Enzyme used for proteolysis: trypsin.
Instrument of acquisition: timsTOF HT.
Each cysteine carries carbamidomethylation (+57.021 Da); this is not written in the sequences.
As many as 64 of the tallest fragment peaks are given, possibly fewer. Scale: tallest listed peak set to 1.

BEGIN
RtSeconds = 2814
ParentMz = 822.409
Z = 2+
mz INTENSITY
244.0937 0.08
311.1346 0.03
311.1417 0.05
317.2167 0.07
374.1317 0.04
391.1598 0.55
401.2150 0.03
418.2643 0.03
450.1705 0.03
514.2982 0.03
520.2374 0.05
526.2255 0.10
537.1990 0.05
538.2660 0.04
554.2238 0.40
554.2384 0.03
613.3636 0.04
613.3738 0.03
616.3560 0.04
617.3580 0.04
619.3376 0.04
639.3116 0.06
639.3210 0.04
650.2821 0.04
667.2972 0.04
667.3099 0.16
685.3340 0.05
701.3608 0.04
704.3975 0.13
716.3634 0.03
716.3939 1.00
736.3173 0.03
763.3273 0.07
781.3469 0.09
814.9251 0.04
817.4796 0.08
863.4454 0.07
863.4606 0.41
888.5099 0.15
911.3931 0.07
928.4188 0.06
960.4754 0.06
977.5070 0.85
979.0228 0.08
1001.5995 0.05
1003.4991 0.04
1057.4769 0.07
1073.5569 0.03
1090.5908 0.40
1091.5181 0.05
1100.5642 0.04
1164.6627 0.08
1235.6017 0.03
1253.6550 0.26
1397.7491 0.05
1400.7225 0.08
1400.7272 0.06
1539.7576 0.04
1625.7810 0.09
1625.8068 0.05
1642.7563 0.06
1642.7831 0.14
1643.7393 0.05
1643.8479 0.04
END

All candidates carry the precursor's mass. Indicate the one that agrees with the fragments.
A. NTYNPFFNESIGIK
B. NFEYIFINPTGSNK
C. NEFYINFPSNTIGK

C

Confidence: very high
Peak labels:
244.0937	b2
317.2167	y3
374.1317	b3-NH3
391.1598	b3
418.2643	y4
514.2982	y5-H2O
526.2255	a4
537.1990	b4-NH3
538.2660	internal FYIN
554.2238	b4
619.3376	y6
639.3116	a5
650.2821	b5-NH3
667.3099	b5
716.3939	y7
763.3273	b6-H2O
781.3469	b6
863.4606	y8
911.3931	b7-NH3
928.4188	b7
960.4754	y9-NH3
977.5070	y9
1073.5569	y10-NH3
1090.5908	y10
1253.6550	y11
1400.7225	y12